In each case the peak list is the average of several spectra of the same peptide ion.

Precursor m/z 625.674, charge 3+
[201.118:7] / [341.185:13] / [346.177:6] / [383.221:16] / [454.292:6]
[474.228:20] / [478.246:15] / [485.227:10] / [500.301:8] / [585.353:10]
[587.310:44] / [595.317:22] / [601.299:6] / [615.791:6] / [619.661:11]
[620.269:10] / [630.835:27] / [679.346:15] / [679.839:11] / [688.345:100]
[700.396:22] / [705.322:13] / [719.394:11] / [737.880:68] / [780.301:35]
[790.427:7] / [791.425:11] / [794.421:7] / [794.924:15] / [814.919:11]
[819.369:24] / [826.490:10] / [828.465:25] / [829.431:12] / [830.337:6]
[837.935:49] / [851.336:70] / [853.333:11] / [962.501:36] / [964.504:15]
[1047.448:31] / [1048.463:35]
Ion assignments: [(341.19, "y3"), (478.25, "y4"), (719.39, "y6"), (790.43, "y7"), (962.50, "y9"), (595.32, "y12++"), (630.84, "y13++"), (688.35, "y14++"), (737.88, "y15++"), (794.42, "y16++"), (837.94, "y17++"), (201.12, "b2"), (500.30, "b5"), (679.35, "y14-H2O++"), (679.84, "y14-NH3++"), (829.43, "y17-NH3++"), (383.22, "b4-H2O"), (619.66, "parent-H2O+++")]
Match: SLSLVN[Deamidated]AGGIATAIQHHGK (very strong)
Modified residues: deamidation on N6; Intensity explained: 49%; Residues whose order the peaks leave open: S1-L2, G8-I10, A11-T12, I14-Q15, H17-K19

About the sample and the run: Derived from Zea mays. The technique used to fragment the peptides was CID.